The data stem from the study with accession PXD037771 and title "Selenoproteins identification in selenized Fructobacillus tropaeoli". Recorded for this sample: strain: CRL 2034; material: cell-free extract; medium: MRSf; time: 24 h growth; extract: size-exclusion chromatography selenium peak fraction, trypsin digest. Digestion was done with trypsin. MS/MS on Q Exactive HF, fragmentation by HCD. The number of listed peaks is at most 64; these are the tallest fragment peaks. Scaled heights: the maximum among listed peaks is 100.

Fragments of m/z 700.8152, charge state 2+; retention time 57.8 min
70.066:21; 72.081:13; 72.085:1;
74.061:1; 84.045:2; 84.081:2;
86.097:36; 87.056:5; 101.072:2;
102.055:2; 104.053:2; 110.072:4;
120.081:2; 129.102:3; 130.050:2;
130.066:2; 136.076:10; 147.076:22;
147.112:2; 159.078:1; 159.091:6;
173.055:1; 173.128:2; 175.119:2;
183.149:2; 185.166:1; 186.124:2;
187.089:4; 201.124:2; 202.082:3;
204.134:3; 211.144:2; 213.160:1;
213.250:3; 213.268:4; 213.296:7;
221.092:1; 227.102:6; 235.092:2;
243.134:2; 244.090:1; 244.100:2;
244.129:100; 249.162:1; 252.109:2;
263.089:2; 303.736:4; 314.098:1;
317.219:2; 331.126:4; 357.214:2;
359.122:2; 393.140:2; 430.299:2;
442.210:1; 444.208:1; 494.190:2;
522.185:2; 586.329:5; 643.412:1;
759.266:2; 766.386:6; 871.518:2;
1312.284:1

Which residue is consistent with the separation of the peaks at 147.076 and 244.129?
A residue mass of 97.053, that of proline (P), matches the observed gap of 97.053.

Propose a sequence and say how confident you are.
HNDDNYWVIPQ (confident, 98%)

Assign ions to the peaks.
| m/z | ion |
|---|---|
| 147.076 | y(1) |
| 244.129 | y(2) |
| 357.214 | y(3) |
| 252.109 | b(2) |
| 759.266 | b(6) |
| 130.050 | y(1)-NH3 |
| 227.102 | y(2)-NH3 |
| 183.149 | IP-CO internal |
| 185.166 | VI-CO internal |
| 211.144 | IP internal |
| 213.160 | VI internal |
| 393.140 | DNY internal |
| 70.066 | imm P |
| 72.081 | imm V |
| 84.045 | imm Q-NH3 |
| 86.097 | imm L/I |
| 87.056 | imm N |
| 101.072 | imm Q |
| 110.072 | imm H |
| 136.076 | imm Y |
| 159.091 | imm W |
Another precursor seems to contribute: ISNESPMAAALLGK (2+, m/z 701.37): y(1) 147.112, b(2) 201.124, y(2) 204.134, y(3) 317.219, y(4) 430.299, b(4) 444.208, y(7) 643.412